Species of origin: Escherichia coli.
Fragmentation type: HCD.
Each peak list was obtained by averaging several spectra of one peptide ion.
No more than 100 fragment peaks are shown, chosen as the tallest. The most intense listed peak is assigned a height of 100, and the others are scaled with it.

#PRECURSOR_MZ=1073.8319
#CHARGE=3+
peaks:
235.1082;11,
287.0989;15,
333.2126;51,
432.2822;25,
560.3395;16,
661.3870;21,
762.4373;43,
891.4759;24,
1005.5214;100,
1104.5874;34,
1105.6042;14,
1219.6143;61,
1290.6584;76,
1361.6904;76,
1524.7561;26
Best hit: GNDTDTYALKDTN[Deamidated]GN[Deamidated]LYAADVNETTGAVSVK 0.75; or GN[Deamidated]DTDTYALKDTN[Deamidated]GNLYAADVNETTGAVSVK 0.15
The site of the modification is ambiguous.
From protein: Flagellin (fliC, P04949)
Taxon: Escherichia coli
Assigned peaks under the best match: internal YA at 235.11, b3 at 287.10, y3 at 333.21, y4 at 432.28, y6 at 560.34, y7 at 661.39, y8 at 762.44, y9 at 891.48, y10 at 1005.52, y11 at 1104.59, y11+i at 1105.60, y12 at 1219.61, y13 at 1290.66, y14 at 1361.69, y15 at 1524.76